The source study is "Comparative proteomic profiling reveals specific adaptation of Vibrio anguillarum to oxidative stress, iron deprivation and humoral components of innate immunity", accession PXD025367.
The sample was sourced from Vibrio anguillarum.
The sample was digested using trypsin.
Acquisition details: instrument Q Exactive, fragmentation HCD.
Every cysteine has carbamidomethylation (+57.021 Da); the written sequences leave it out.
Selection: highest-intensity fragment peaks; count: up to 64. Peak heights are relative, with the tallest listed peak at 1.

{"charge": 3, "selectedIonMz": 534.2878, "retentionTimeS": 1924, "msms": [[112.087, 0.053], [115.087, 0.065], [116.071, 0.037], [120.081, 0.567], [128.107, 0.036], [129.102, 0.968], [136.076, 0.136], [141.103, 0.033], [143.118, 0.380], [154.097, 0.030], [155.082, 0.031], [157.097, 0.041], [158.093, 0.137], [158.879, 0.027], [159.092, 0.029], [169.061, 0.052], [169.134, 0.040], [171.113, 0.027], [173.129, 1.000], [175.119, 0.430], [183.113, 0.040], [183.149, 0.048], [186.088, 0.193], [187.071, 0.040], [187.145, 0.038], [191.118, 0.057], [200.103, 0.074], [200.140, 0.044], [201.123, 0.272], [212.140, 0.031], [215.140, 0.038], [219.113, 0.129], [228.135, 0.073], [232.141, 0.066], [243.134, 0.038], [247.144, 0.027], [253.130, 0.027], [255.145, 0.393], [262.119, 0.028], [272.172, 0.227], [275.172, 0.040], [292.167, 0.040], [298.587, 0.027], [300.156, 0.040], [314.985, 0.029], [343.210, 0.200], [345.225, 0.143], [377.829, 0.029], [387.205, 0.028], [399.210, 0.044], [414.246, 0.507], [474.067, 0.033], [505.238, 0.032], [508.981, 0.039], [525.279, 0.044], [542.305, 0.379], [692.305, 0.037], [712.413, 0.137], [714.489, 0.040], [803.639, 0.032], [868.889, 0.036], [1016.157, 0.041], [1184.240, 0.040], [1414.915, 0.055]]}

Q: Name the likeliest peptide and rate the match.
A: {"SLGQFNLEGIQAAPR": "99%"}

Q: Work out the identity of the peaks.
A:
175.119	y1
272.172	y2
343.210	y3
414.246	y4
542.305	y5
712.413	y7
201.123	b2
158.093	y1-NH3
255.145	y2-NH3
525.279	y5-NH3
183.113	b2-H2O
173.129	a2
143.118	int LG-CO
169.061	int EG-H2O
171.113	int LG
186.088	int GQ
187.071	int EG
200.103	int QA
200.140	int NL-CO
215.140	int LE-CO
228.135	int NL
243.134	int LE
262.119	int FN
300.156	int LEG
112.087	imm. R-NH3
120.081	imm. F

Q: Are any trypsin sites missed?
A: Zero.

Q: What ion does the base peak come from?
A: The ion observed at m/z 173.129 is a2. It represents the first 2 residues (SL), charge 1+, minus CO.